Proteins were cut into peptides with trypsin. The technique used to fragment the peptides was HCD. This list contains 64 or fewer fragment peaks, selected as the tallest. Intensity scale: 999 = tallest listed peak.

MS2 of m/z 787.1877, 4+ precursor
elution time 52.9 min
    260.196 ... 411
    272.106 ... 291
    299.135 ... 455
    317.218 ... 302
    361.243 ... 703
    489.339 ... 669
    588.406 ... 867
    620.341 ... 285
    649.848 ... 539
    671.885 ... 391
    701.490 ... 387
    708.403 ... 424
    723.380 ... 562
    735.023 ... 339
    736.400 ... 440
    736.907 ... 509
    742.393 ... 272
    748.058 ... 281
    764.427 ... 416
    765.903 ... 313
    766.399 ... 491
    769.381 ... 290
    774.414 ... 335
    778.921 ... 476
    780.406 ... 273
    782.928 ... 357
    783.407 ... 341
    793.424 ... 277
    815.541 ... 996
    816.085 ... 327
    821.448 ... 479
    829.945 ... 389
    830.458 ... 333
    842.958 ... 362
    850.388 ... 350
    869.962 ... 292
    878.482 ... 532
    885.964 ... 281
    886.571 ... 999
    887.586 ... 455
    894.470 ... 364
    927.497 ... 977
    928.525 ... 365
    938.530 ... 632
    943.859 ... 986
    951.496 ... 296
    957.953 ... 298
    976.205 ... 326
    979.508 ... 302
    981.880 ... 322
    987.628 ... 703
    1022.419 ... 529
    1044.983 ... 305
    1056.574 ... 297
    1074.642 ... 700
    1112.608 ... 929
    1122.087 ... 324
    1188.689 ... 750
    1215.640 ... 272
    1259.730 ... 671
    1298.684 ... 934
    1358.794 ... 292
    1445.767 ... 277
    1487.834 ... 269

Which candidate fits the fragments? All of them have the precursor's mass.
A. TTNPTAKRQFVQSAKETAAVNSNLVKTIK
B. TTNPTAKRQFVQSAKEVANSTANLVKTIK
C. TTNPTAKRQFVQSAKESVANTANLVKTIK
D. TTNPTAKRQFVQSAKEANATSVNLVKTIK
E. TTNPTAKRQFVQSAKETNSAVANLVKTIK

Option B, TTNPTAKRQFVQSAKEVANSTANLVKTIK.

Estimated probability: 99%
Fragment assignments: 260.196 is y2 | 299.135 is b3-H2O | 361.243 is y3 | 489.339 is y4 | 588.406 is y5 | 701.490 is y6 | 765.903 is b14²⁺ | 766.399 is b14²⁺ iso1 | 782.928 is parent-NH3⁴⁺ | 815.541 is y7 | 829.945 is b15²⁺ | 885.964 is b16-NH3²⁺ | 886.571 is y8 | 894.470 is b16²⁺ | 943.859 is y26³⁺ | 981.880 is y27³⁺ | 987.628 is y9 | 1074.642 is y10 | 1188.689 is y11 | 1259.730 is y12 | 1358.794 is y13 | 1487.834 is y14